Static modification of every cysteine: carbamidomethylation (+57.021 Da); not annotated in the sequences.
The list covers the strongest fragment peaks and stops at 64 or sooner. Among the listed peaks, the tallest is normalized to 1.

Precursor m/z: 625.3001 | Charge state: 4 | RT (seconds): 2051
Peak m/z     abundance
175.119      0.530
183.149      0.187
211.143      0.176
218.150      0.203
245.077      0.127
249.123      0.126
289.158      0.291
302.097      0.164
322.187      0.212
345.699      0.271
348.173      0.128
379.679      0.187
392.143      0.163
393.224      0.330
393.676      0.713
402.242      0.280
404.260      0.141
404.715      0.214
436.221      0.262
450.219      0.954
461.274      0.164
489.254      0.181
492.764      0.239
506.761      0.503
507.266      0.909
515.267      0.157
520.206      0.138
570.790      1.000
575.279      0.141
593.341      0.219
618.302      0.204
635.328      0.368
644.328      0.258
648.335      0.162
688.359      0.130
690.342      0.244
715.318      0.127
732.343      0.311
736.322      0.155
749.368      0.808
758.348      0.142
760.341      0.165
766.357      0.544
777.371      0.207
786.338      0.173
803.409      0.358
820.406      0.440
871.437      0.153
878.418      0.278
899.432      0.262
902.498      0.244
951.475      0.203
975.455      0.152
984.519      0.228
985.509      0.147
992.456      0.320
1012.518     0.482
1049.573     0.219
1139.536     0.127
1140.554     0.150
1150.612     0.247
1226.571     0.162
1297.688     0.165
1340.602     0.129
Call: RFGQHCLIQFEDFANQNAFR
Confidence: high
Competing matches: n/a
Formula: C111H160N34O31S
Calculated monoisotopic mass: 2497.1709 Da
Explained intensity: 59%
Bonds covered: 15 of 19
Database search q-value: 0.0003
Measured neutral mass: 2497.171 Da
Fragment matches: y1 (175.12), internal ED (245.08), y2 (322.19), internal FED (392.14), y3 (393.22), b6++ (393.68), b7++ (450.22), b4 (489.25), b8++ (506.76), y4 (507.27), internal CLIQ (515.27), internal QFED (520.21), b9++ (570.79), y5-NH3 (618.30), y5 (635.33), b10++ (644.33), y18+++ (732.34), y6 (749.37), a6 (758.35), b12++ (766.36), b6 (786.34), y7 (820.41), a7 (871.44), b7 (899.43), a8 (984.52), b8 (1012.52), y11-H2O (1340.60)

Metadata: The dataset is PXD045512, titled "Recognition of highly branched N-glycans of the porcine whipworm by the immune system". Derived from Trichuris suis. The peptides come from proteins digested with trypsin. The peptides were measured on Q Exactive.